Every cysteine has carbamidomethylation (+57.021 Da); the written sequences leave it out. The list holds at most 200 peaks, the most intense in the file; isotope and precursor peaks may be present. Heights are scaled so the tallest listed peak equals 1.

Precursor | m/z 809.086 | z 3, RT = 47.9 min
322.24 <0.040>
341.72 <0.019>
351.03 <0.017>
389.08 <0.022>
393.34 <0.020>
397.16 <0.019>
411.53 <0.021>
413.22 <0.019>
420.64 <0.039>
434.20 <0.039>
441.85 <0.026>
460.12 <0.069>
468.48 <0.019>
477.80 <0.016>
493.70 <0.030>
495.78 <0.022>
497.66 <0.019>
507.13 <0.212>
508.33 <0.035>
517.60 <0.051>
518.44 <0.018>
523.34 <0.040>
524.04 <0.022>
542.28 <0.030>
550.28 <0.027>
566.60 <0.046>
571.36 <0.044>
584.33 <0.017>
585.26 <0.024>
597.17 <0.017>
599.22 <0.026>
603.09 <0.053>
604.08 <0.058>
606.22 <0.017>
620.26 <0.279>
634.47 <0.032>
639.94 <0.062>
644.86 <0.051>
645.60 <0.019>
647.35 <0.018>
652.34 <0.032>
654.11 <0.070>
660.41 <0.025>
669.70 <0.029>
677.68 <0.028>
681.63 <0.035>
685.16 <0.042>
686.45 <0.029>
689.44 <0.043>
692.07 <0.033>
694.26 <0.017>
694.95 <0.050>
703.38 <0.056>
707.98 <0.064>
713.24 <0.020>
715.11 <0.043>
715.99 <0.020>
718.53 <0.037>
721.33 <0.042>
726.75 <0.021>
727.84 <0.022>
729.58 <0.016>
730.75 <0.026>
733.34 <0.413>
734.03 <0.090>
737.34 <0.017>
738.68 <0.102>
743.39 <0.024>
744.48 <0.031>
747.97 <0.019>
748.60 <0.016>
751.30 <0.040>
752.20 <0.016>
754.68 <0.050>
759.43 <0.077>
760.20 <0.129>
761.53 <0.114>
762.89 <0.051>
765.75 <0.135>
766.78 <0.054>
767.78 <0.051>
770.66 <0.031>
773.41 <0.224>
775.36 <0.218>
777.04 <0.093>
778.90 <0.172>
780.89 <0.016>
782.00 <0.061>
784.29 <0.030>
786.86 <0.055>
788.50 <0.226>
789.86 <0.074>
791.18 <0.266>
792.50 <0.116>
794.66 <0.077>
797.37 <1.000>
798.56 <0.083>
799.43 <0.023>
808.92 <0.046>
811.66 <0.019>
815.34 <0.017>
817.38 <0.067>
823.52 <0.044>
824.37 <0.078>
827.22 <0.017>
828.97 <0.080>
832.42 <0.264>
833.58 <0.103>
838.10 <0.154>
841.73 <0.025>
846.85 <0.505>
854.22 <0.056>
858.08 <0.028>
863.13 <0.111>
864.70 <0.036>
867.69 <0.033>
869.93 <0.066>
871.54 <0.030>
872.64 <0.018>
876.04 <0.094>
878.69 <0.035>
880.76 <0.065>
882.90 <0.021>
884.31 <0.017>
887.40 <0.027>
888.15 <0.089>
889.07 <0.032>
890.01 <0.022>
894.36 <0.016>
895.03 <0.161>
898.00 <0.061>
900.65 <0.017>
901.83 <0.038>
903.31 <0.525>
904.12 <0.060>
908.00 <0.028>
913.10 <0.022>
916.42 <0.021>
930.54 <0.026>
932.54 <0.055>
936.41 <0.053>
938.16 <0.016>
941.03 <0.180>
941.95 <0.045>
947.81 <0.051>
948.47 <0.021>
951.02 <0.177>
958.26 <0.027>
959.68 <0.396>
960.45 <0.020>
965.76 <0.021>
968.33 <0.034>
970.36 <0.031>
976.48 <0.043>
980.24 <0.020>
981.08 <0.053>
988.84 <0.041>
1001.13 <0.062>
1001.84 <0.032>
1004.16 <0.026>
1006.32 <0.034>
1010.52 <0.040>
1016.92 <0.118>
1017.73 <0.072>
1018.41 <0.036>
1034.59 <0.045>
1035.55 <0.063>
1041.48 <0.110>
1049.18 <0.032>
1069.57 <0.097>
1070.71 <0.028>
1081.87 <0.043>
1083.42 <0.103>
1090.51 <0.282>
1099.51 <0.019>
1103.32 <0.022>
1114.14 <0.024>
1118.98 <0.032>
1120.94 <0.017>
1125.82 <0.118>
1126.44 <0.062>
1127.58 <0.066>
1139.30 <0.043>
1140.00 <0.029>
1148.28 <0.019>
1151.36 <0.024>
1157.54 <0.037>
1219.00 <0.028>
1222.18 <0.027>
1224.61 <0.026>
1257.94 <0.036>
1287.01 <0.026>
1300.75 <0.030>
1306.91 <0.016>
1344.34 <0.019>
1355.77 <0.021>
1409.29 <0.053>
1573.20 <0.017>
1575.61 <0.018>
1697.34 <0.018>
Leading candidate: GMVDAAFLAQM[Oxidation]KENAVLLNFAR
How sure: confident, 99%
Next best: nothing close
Calculated mass: 2424.2294 Da | Explained intensity: 41% | Bond coverage: 12 of 21 | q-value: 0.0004 | Protein match: D-3-phosphoglycerate dehydrogenase (C8U37_105167, A0A2T5IN82) | Protein positions: 207-228 | Species: Trichococcus patagoniensis | Residues whose order the peaks leave open: G1-V3, D4-A6, F7-A9, Q10-M11, K12-N14
Identified fragments:
507.13	y4
620.26	y5
733.34	y6
832.42	y7
775.36	y13++
941.03	y16++
1069.57	y19++
1151.36	b11
761.53	b14++
797.37	b15++
846.85	b16++
959.68	b18++
1016.92	b19++
1090.51	b20++
1125.82	b21++
788.50	b15-H2O++
838.10	b16-H2O++
951.02	b18-H2O++
903.31	b17++ or y8
833.58	y7 M+1

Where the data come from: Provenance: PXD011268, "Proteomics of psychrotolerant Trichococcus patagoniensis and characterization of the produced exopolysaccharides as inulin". Taxonomy: Trichococcus patagoniensis. Sample conditions: strain: DSM 18806T; material: cells; treatment: growth at 30 °C; extract: French press lysate, in-gel tryptic digest; fraction: gel slice b. Cleavage enzyme: trypsin. Instrument: LTQ Orbitrap; fragmentation: CID. Fragment tolerance: 0.5 m/z.